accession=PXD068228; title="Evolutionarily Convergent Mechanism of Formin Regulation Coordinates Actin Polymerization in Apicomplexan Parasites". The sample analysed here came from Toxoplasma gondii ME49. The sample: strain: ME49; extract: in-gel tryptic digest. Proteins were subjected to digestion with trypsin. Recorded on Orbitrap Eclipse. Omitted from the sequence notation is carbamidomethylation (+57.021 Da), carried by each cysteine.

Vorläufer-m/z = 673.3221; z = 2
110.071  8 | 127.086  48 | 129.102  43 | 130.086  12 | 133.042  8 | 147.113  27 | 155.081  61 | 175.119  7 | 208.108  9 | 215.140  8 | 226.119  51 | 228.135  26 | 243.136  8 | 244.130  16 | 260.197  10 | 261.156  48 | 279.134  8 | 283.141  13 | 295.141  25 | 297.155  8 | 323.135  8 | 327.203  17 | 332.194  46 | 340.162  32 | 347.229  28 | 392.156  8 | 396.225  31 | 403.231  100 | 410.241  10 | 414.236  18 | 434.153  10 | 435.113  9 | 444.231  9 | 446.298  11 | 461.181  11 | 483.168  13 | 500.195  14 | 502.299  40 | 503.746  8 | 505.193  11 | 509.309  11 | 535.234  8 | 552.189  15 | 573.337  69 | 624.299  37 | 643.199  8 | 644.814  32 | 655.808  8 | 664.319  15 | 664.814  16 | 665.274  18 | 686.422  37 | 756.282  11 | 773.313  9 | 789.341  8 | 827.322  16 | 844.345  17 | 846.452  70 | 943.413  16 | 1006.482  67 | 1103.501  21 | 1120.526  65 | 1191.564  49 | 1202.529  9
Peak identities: 147.113 [y1 +K], 261.156 [y2 +N], 332.194 [y3 +A], 403.231 [y4 +A], 502.299 [y5 +V], 573.337 [y6 +A], 686.422 [y7 +I], 846.452 [y8 +C], 1006.482 [y9 +C], 503.746 [y9^2], 1120.526 [y10 +N], 1191.564 [y11 +A], 644.814 [y12^2 +P], 155.081 [b2 +GP], 226.119 [b3 +A], 340.162 [b4 +N], 500.195 [b5 +C], 773.313 [b7 +CI], 844.345 [b8 +A], 943.413 [b9 +V], 129.102 [y1-H2O], 130.086 [y1-NH3], 244.130 [y2-NH3], 1103.501 [y10-NH3], 208.108 [b3-H2O], 323.135 [b4-NH3], 483.168 [b5-NH3], 643.199 [b6-NH3], 756.282 [b7-NH3], 827.322 [b8-NH3], 127.086 [a2], 664.319 [p-H2O^2], 664.814 [p-NH3^2], 283.141 [internal-PAN], 434.153 [internal-CCI], 435.113 [internal-NCC], 444.231 [internal-CIAV], 505.193 [internal-CCIA], 133.042 [C(cam) immonium]
Top candidate: GPANCCIAVAANK - confident
PTMs: only the fixed ones
Chemical formula: C54H92N18O18S2
Mass error: +1.3 ppm
Explained intensity: 76%
From protein: Rab5B protein (TGME49_207460, A0A125YXV4)
Location: 141-153
Precursor neutral mass: 1344.630 Da